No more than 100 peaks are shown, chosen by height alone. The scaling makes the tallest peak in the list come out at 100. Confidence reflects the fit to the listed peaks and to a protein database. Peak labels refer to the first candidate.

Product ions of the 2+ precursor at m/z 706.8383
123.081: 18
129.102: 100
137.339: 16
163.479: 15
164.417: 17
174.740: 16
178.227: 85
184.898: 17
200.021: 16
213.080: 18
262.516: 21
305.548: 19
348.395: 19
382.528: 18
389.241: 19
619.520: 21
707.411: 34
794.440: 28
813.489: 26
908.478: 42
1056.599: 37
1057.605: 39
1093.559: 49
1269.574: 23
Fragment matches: y_1-H2O at 129.10, y_3 at 389.24, y_6 at 794.44, y_7 at 908.48, y_9 at 1093.56
Peptide: DGFGQNYELLEK [probable]
Elemental formula: C63H93N15O22
Error: +0.1 ppm
Share of listed intensity explained: 34%
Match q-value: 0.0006
Protein match: diphosphoinositol-pentakisphosphate 1-kinase (PBANKA_1014400, A0A509AJC8)
Measured neutral mass: 1411.662 Da
Stretches of unproven order: D1-F3, G4-Q5, Y7-L9, L10-K12

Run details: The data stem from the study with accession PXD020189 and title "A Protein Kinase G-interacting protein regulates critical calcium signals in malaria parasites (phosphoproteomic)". Sample species: Plasmodium berghei ANKA. Experimental condition: strain: ANKA. Digest: trypsin. Spectra were acquired on Orbitrap Fusion Lumos.